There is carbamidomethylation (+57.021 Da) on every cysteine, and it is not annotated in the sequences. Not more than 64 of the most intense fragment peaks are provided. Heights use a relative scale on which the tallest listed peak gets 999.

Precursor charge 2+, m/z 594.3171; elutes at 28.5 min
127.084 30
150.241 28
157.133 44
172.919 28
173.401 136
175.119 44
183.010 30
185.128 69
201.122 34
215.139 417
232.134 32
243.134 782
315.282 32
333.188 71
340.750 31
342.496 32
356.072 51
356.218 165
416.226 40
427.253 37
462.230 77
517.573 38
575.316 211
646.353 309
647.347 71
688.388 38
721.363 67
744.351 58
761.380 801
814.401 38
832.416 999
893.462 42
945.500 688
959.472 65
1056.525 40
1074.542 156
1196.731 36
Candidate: IEIAN[Deamidated]AIESAR
Conf.: 99%
Not ruled out: none close
Modifications: deamidation on N5; Calculated monoisotopic mass: 1186.6194 Da; Explained intensity: 85%; Bonds covered: 9 of 10; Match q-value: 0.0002; Order not shown by the fragments: S9-A10
Marked peaks: y1 = 175.119, y3 = 333.188, y4 = 462.230, y5 = 575.316, y6 = 646.353, y7 = 761.380, y8 = 832.416, y9 = 945.500, y10 = 1074.542, b2 = 243.134, b3 = 356.218, b4 = 427.253, y7-NH3 = 744.351, y8-H2O = 814.401, y10-H2O = 1056.525, a2 = 215.139, internal-IA-CO = 157.133, internal-IA = 185.128

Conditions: Sample: Ferrimicrobium acidiphilum DSM 19497. Sample conditions: run type: fraction series; strain: DSM 19497; material: cells; fraction: basic reverse phase fraction 04. Digest: trypsin. Tandem mass spectra were obtained on Orbitrap Fusion by means of HCD fragmentation.